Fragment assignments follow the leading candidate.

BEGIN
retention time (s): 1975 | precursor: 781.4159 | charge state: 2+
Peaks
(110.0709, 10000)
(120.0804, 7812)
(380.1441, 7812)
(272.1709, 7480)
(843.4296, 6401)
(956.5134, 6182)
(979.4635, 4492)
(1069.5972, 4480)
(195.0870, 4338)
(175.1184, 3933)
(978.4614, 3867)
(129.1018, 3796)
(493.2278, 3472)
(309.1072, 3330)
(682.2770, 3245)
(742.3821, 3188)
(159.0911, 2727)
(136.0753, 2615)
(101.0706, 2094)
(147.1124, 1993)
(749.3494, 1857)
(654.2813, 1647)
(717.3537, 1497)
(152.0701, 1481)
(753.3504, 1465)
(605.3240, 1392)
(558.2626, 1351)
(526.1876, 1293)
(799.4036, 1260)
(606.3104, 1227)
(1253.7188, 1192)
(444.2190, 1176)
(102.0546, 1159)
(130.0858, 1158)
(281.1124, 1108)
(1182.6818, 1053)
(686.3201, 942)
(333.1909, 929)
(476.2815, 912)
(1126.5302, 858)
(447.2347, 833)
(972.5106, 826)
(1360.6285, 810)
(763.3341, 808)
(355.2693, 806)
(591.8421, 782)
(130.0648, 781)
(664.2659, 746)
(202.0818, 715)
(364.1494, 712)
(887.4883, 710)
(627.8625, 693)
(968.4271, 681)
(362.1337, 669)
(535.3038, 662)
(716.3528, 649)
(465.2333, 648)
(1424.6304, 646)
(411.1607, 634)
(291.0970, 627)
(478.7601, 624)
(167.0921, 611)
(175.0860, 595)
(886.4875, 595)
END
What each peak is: nothing assigned
Possible peptides: no confident match

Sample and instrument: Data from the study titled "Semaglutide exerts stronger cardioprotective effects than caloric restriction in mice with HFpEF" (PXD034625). Sampled organism(s): Mus musculus. Conditions of this sample: material: blood plasma. Digest: trypsin. Fragmentation type: HCD.